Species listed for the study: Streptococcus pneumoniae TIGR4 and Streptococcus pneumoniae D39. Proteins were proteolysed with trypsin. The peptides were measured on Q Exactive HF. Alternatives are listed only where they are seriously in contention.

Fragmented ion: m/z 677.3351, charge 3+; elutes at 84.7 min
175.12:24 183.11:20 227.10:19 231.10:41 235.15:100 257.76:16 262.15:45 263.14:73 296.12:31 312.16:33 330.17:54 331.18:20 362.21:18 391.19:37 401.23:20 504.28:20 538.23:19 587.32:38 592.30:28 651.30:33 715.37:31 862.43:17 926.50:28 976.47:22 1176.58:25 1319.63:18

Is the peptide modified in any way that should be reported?
Yes - oxidation on M13.

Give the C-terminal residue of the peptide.
R = arginine.

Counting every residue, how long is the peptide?
It has 17 residues.

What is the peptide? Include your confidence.
1. VYVTEVVAENFQM(+15.99)LESR: 99%

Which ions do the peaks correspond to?
y1 (175.12), internal-TE (231.10), a2 (235.15), y2 (262.15), b2 (263.14), internal-VTE-H2O (312.16), internal-VTE (330.17), b3 (362.21), y3 (391.19), y4 (504.28), y5-CH4SO (587.32), b5 (592.30), y5 (651.30)